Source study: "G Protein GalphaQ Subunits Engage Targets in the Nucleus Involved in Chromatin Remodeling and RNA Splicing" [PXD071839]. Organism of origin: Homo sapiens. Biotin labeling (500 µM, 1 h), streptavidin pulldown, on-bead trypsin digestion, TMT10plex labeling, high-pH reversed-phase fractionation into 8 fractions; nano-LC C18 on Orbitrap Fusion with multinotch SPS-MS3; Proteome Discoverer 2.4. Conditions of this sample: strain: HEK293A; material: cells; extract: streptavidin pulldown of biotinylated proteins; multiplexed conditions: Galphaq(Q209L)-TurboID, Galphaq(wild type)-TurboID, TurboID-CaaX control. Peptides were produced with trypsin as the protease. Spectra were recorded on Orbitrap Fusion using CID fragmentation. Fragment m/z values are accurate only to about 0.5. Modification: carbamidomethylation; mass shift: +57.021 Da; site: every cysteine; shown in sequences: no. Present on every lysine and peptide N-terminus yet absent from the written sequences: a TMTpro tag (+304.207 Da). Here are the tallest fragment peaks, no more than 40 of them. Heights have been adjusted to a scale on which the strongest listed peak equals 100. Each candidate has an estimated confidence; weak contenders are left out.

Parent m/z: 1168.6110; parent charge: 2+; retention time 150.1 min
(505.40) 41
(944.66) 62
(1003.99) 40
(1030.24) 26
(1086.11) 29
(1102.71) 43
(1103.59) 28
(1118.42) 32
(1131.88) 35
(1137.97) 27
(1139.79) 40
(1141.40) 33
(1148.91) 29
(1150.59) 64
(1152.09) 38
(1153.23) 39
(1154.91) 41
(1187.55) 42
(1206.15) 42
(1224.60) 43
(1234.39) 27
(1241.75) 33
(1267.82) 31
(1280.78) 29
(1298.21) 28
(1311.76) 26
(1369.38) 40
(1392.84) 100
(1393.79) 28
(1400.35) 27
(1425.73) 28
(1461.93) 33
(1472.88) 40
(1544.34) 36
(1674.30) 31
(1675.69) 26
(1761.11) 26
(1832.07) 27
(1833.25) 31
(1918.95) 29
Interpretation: LSASSLTMESFAFLWAGGR selected as M+1
Match confidence: unlikely, 25%
Observed mass: 2335.207 Da (M+1 peak)
Marked peaks: 505.40 -> b2, 1224.60 -> b9, 1311.76 -> b10, 1472.88 -> y13